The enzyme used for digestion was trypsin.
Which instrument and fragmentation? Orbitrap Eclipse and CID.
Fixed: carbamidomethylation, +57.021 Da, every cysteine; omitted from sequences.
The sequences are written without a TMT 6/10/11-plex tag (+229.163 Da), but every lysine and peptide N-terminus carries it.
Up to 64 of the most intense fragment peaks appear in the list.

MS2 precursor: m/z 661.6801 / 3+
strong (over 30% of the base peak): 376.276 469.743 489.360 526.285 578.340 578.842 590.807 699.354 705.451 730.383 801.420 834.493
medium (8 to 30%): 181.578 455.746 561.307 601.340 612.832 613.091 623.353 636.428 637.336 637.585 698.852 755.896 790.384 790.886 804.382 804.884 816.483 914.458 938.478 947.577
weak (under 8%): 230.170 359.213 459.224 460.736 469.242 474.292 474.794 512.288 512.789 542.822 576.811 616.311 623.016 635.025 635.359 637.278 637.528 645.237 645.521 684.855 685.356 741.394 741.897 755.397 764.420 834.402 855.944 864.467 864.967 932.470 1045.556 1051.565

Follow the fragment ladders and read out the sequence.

For the precursor at m/z 661.6801 in charge state 3+, the neutral mass is 1982.018 Da.

y-ion series, C-terminus onward, starting at 19.018 (water plus a proton):
y1 376.276: +357.258 = K(+229.16)
y2 489.360: +113.084 = L/I
y3 636.428: +147.068 = F
y ion 932.470: +296.042 = a gap, not read here
y ion 1045.556: +113.086 = L/I
Gap between the last y ion and the whole peptide (MH+): 937.47 = a gap, not read here

Here is the b series, read from the N-terminus and starting from a proton (1.007):
b1 359.213: +358.206 = E with the terminal +229.16
b3 601.340: +242.127 = tentatively E + L/I, order unknown
b4 730.383: +129.043 = E
b5 801.420: +71.037 = A
b6 938.478: +137.058 = H
b7 1051.565: +113.087 = L/I

So far the sequence reads E{242.127}EAHL{296.042}FLK, with masses in place of the unread parts. L is written for L/I.

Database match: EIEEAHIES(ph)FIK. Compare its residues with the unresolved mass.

Gap 242.127 -> IE (242.127)
Gap 296.042 -> ES(ph) (296.041)
The peptide's calculated mass is 1982.017 Da.

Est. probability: 0.99
Fragment matches:
  230.17 whole tag
  359.21 b1
  376.28 y1
  460.74 b6-H2O^2
  469.74 b6^2
  474.29 y6-H3PO4^2
  474.79 y6-H3PO4^2 M+1
  489.36 y2
  526.29 b7^2
  542.82 y7-H3PO4^2
  578.34 y8-H3PO4^2
  578.84 y8-H3PO4^2 M+1
  590.81 b8^2
  601.34 b3
  636.43 y3
  698.85 b10-H3PO4^2
  699.35 b10-H3PO4^2 M+1
  705.45 y4-H3PO4
  730.38 b4
  755.40 b11-H3PO4^2
  801.42 b5
  804.38 b11^2
  834.49 y5-H3PO4
  914.46 y5-H2O
  932.47 y5
  938.48 b6
  947.58 y6-H3PO4
  1045.56 y6
  1051.57 b7